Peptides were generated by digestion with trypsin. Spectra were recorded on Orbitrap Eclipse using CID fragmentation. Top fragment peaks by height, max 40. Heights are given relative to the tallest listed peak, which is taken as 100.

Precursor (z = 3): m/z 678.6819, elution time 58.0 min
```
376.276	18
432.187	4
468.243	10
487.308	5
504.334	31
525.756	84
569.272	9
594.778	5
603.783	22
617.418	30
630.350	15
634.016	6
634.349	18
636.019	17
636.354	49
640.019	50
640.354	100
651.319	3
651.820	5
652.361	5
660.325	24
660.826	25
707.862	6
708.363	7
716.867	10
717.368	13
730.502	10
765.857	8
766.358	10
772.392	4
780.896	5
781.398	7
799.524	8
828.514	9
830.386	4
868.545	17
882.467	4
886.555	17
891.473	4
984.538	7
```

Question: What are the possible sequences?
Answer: (+229.16)-REQYEDSS(+79.97)IIQK(+229.16) - fairly confident

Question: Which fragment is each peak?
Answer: {"376.276": "y1", "504.334": "y2", "617.418": "y3", "730.502": "y4", "984.538": "y6", "468.243": "b5(2+)", "525.756": "b6(2+)", "569.272": "b7(2+)", "765.857": "b10(2+)", "487.308": "y2-NH3", "799.524": "y5-H3PO4", "886.555": "y6-H3PO4", "603.783": "b8-H3PO4(2+)", "660.325": "b9-H3PO4(2+)", "716.867": "b10-H3PO4(2+)", "780.896": "b11-H3PO4(2+)", "660.826": "b9-H3PO4(2+) 13C", "717.368": "b10-H3PO4(2+) 13C", "766.358": "b10(2+) 13C", "781.398": "b11-H3PO4(2+) 13C"}

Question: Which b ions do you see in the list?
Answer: b5, b6, b7 and b10.

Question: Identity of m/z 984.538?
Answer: The identity of the m/z 984.538 peak is y6: the last 6 residues (SSIIQK), charge 1+.

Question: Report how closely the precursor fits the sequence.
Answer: By calculation the m/z is 678.6818, which means an error of +0.1 ppm.

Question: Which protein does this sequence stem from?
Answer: Uncharacterized protein (PF3D7_0910200, Q8I350), residues 2863 to 2874.